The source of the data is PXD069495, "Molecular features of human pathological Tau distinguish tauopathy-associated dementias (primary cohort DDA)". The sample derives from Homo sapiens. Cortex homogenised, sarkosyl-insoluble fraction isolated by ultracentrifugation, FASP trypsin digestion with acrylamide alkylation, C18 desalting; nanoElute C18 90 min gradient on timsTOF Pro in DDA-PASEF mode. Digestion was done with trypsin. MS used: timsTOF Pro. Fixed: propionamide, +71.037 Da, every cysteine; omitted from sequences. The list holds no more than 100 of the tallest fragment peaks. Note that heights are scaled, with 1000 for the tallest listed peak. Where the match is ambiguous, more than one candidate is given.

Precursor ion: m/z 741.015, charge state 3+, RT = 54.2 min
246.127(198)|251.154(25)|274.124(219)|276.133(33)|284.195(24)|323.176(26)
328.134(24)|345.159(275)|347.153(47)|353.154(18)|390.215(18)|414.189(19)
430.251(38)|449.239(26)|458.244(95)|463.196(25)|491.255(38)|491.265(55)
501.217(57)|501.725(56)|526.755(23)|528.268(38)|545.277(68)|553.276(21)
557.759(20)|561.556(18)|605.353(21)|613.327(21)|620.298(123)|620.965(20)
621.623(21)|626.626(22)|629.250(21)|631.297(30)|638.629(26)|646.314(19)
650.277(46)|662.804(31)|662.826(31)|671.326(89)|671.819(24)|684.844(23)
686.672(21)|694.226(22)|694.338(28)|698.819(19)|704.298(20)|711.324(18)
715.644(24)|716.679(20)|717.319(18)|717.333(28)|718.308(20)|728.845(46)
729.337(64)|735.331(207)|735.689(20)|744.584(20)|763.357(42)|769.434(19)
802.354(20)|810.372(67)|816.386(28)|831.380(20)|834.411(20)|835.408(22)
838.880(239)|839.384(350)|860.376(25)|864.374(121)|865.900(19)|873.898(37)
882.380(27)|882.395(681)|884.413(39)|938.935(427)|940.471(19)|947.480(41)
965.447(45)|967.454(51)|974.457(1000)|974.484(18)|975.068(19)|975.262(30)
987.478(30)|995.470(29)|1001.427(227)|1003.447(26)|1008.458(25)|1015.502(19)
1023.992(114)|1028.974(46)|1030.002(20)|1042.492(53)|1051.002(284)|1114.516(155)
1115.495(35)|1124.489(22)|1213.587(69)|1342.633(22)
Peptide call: CVALSGYDQVLHEDETTNR (confidence 0.99)
Cleavages seen: 16 of 18; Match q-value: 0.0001; Protein: Guanine nucleotide-binding protein G(o) subunit alpha (GNAO1, P09471); Species: Homo sapiens; Specificity: one end was not made by the enzyme
Ion assignments: y_4(2+) (246.127), b_2 (274.124), internal VAL (284.195), b_3 (345.159), y_3 (390.215), a_4 (430.251), b_4 (458.244), y_4 (491.255), y_8(2+) (501.217), b_5 (545.277), y_9(2+) (557.759), y_5 (620.298), y_11-17(2+) (662.804), y_11(2+) (671.326), y_6-18 (717.319), y_6-17 (718.308), y_12(2+) (728.845), y_6 (735.331), y_13(2+) (810.372), y_14(2+) (838.880), y_14(2+) 13C (839.384), y_7 (864.374), b_15(2+) (865.900), y_15-17(2+) (873.898), y_15(2+) (882.395), y_16(2+) (938.935), y_17-18(2+) (965.447), y_17(2+) (974.457), y_8 (1001.427), b_9 (1008.458), y_18(2+) (1023.992), y_9 (1114.516), y_10 (1213.587)